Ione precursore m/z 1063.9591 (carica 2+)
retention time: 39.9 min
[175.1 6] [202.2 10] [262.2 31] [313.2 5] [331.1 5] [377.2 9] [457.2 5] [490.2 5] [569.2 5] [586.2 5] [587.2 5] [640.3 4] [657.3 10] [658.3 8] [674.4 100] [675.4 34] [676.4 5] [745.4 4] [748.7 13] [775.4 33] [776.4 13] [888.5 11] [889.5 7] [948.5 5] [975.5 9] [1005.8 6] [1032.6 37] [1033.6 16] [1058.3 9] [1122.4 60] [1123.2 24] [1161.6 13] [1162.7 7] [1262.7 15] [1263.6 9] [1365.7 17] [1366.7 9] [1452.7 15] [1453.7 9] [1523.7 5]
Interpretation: NSEGSEASCTEGSLTPSLDSR, probability 99%
Modifications: none
Error: -1.6 ppm
Source protein: Rho GTPase-activating protein 21 (Arhgap21, Q6DFV3)
Protein positions: 1655-1675
Organism: Mus musculus
Observed mass: 2125.904 Da
Order not shown by the fragments: N1-S2, G4-E6, P16-S17
Peak labels: y1 175.1, b2 202.2, y2 262.2, b3-18 313.2, b3 331.1, y3 377.2, b5-18 457.2, y4 490.2, b6-18 586.2, b7-18 or y6-17 657.3, y6 674.4, b8-17 745.4, y7 775.4, y7 iso1 776.4, y8 888.5, y8 iso1 889.5, b10-18 948.5, y9 975.5, y10 1032.6, y10 iso1 1033.6, y11 1161.6, y11 iso1 1162.7, y12 1262.7, y12 iso1 1263.6, y13 1365.7, y13 iso1 1366.7, y14 1452.7, y14 iso1 1453.7, y15 1523.7

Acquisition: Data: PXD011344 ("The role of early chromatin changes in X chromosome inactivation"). Species sampled: Mus musculus. Sample conditions: strain: TX1072 female embryonic stem cell line or derived clone; material: embryonic stem cell nuclear extract; extract: anti-FLAG immunoprecipitation, on-bead digest. Digestion enzyme: trypsin. Acquisition: HCD on Orbitrap Fusion. Expect fragment mass errors of up to 0.5 m/z.